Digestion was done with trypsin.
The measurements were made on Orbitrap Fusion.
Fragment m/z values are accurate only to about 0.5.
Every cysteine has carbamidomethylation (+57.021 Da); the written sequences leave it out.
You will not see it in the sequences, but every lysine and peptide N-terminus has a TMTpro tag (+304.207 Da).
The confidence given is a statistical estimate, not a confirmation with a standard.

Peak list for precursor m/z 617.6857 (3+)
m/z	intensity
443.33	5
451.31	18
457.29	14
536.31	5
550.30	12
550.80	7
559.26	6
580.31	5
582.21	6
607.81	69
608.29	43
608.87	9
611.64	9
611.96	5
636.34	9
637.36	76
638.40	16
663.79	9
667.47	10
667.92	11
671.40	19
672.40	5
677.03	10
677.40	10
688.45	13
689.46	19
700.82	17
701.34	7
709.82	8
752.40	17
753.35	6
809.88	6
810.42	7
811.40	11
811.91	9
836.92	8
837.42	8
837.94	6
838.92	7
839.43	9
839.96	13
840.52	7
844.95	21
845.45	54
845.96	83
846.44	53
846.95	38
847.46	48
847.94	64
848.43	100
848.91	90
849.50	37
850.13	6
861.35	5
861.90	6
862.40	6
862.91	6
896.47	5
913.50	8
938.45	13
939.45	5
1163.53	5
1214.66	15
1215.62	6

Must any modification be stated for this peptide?
Modifications to report: none.

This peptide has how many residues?
Its length is 10 residues.

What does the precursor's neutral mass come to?
Applying (m/z − 1.00728) × 3 yields 1850.035 Da.

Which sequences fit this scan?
{"RLNPQWDGEK": "99%"}

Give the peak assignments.
451.31 = y1, 580.31 = y2, 637.36 = y3, 752.40 = y4, 938.45 = y5, 1163.53 = y7, 582.21 = y7^2, 688.45 = b3, 913.50 = b5, 457.29 = b5^2, 550.30 = b6^2, 1214.66 = b7, 607.81 = b7^2, 636.34 = b8^2, 700.82 = b9^2, 671.40 = b3-NH3, 611.64 = prec-H2O^3, 638.40 = y3+i, 672.40 = b3-NH3+i, 753.35 = y4+i, 939.45 = y5+i, 1215.62 = b7+i